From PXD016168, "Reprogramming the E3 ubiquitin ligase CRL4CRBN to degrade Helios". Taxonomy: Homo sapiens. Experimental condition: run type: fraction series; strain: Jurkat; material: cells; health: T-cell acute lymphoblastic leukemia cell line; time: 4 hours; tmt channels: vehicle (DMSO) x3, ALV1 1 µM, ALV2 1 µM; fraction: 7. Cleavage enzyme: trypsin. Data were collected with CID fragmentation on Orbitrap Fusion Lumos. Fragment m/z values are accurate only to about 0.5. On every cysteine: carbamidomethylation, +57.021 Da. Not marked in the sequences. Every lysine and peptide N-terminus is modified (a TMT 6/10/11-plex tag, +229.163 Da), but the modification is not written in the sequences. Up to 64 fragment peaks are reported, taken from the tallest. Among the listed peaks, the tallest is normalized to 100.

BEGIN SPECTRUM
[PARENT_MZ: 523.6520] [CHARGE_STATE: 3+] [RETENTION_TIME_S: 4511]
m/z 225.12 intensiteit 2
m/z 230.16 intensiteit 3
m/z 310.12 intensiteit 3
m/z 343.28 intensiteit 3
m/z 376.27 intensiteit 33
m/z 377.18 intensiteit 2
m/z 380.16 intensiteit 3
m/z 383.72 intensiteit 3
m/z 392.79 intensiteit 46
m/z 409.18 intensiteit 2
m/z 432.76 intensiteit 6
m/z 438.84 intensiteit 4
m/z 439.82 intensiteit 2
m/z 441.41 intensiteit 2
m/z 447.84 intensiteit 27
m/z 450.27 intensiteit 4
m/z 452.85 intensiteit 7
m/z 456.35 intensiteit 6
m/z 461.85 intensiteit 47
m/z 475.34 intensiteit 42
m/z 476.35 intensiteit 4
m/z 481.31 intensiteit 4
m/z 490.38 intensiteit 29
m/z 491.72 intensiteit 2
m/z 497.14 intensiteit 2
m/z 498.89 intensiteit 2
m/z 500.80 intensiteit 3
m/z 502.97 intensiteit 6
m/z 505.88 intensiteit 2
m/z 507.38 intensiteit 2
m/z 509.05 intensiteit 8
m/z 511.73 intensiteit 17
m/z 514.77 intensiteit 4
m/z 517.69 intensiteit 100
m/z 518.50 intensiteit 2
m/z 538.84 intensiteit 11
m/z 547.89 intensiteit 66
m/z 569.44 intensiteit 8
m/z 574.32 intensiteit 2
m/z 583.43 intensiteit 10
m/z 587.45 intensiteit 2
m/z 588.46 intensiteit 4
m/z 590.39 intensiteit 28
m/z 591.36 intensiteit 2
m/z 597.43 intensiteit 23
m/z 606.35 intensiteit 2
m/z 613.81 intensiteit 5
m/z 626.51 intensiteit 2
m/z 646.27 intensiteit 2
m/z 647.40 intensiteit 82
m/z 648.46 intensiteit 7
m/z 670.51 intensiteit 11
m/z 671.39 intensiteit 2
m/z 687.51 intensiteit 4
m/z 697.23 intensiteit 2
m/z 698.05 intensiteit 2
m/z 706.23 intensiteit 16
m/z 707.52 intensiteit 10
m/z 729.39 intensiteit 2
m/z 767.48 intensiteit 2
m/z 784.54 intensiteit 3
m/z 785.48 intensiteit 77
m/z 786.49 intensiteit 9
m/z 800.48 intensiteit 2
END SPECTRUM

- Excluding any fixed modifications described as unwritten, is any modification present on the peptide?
  Negative.

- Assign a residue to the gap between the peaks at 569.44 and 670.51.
  Observed difference: 101.07. Matching residue: threonine (T). Residue mass: 101.05.

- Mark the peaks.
  343.28 (b(1)); 376.27 (y(1)); 377.18 (y(1) iso1); 392.79 (y(5)++); 450.27 (y(6)++); 456.35 (b(2)); 461.85 (b(6)++); 475.34 (y(2)); 476.35 (y(2) iso1); 490.38 (b(7)++); 500.80 (y(7)++); 517.69 (precursor-H2O+++); 538.84 (b(8)-H2O++); 547.89 (b(8)++); 569.44 (b(3)); 590.39 (y(3)); 591.36 (y(3) iso1); 597.43 (b(9)++); 613.81 (y(9)++); 647.40 (y(4)); 648.46 (y(4) iso1); 670.51 (b(4)); 671.39 (b(4) iso1); 784.54 (y(5)); 785.48 (b(5)); 786.49 (b(5) iso1)

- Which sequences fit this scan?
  {"ILLTDHGDVK": "high"}

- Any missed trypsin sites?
  No.

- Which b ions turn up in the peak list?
  b1, b2, b3, b4, b5, b6, b7, b8 and b9.